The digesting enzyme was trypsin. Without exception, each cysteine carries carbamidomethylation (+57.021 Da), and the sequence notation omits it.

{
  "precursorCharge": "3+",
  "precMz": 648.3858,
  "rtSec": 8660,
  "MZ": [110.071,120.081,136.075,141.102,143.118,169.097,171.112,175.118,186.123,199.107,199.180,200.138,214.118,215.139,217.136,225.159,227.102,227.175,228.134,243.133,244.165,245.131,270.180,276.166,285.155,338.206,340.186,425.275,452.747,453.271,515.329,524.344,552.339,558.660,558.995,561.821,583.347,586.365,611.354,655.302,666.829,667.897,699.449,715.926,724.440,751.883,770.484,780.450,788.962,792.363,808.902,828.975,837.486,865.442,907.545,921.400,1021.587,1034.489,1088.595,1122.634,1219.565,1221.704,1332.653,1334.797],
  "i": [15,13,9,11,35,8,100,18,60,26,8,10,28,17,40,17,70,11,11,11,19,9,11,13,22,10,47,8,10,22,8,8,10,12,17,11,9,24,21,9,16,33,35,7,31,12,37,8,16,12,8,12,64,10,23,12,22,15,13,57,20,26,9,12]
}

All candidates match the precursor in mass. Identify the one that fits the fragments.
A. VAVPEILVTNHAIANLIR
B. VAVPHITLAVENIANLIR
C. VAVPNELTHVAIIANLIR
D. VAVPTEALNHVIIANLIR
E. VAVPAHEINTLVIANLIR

Option A.

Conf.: confident, 99%
Fragment ions: imm. H at 110.071, a2 at 143.118, b2 at 171.112, y1 at 175.118, int. PE-CO at 199.107, int. IL-CO at 199.180, int. NL-CO at 200.138, int. EI-CO at 215.139, int. PE at 227.102, int. IL at 227.175, int. NL at 228.134, int. EI at 243.133, b3 at 270.180, int. PEI at 340.186, int. PEIL at 453.271, y4 at 515.329, int. PEILV at 552.339, y15(3+) at 558.660, y15(3+) M+1 at 558.995, y10(2+) at 561.821, y5 at 586.365, y11(2+) at 611.354, y12(2+) at 667.897, y6 at 699.449, y13-NH3(2+) at 715.926, y13(2+) at 724.440, y7 at 770.484, y14-NH3(2+) at 780.450, y14(2+) at 788.962, y15-NH3(2+) at 828.975, y15(2+) at 837.486, y8 at 907.545, y9 at 1021.587, y10 at 1122.634, y11 at 1221.704, y12 at 1334.797